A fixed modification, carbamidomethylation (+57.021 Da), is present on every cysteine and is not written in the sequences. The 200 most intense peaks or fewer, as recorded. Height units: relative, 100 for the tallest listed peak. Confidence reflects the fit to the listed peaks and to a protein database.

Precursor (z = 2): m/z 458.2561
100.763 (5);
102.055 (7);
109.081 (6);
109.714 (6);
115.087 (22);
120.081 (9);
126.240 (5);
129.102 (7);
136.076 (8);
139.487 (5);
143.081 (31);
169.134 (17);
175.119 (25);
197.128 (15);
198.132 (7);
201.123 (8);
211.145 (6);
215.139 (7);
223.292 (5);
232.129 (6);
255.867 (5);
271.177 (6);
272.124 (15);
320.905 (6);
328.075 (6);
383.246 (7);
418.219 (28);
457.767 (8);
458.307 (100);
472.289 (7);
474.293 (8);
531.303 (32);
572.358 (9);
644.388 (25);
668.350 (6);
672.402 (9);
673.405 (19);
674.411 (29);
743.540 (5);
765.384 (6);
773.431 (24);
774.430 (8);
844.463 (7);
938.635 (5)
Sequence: AAELLGWR
Confidence in the match: 99%
Mods: none; Formula: C42H66N12O11; Mass error: +0.3 ppm; Matched intensity: 38%; Protein match: GDP-mannose 4,6-dehydratase (gmdA, P71790); Species: Mycobacterium tuberculosis
Peak labels:
| m/z | ion |
|---|---|
| 175.119 | y1 |
| 418.219 | y3 |
| 531.303 | y4 |
| 644.388 | y5 |
| 773.431 | y6 |
| 844.463 | y7 |
| 143.081 | b2 |
| 272.124 | b3 |
| 115.087 | a2 |
| 102.055 | imm(E) |
| 774.430 | y6 13C |

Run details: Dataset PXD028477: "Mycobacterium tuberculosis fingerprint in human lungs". The study's record names Homo sapiens and Mycobacterium tuberculosis H37Rv. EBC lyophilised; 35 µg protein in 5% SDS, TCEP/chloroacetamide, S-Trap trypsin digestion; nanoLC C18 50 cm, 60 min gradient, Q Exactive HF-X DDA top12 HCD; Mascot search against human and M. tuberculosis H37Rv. The sample: material: exhaled breath condensate; extract: total protein, trypsin digest. Cleavage enzyme: trypsin. The spectra were recorded on Q Exactive HF-X.